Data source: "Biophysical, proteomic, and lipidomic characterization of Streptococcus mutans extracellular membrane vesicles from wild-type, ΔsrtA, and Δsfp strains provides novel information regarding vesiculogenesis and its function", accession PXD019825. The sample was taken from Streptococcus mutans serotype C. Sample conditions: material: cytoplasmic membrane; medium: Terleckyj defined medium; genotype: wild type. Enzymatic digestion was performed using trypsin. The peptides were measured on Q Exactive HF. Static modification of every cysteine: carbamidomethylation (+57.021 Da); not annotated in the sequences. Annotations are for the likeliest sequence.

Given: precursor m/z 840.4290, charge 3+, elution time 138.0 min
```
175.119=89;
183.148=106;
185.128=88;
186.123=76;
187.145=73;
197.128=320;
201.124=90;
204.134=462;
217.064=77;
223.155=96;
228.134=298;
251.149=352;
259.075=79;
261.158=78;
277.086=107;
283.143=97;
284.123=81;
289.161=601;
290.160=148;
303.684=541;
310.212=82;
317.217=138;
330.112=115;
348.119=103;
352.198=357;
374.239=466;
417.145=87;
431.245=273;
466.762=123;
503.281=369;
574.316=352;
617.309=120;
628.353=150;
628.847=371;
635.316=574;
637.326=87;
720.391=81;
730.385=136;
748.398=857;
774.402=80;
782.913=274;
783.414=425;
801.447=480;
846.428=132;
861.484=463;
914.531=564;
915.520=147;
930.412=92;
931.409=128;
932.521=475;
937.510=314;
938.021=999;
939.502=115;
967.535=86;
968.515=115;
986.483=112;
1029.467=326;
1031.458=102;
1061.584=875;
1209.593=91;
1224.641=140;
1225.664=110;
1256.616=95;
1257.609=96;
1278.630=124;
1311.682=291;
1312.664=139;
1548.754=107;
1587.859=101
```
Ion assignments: 185.128 internal-LA, 186.123 y2-H2O, 204.134 y2, 223.155 a2, 228.134 internal-LN, 251.149 b2, 259.075 internal-EM[Oxidation]-H2O, 261.158 internal-FL, 277.086 internal-EM[Oxidation], 284.123 internal-PAD, 317.217 y3, 330.112 internal-AEM[Oxidation]-H2O, 348.119 internal-AEM[Oxidation], 352.198 b3, 374.239 y4, 431.245 b8++, 466.762 b9++, 503.281 y5, 574.316 y6, 617.309 b6-H2O, 635.316 b6, 730.385 b7-H2O, 748.398 b7, 801.447 y8, 861.484 b8, 914.531 y9, 932.521 b9, 1061.584 y10, 1311.682 y12
Top hit: HLTPADILAEM[Oxidation]SYFLNLAEGLGK
Probability: 0.90
Modifications: oxidation on M11 | Calculated monoisotopic mass: 2518.2778 Da | Intensity explained: 54% | Cleavages seen: 15 of 22 | Residues the ladder does not order: H1-L2, P4-D6, E10-M11, S12-Y13, N16-L17, G22-K23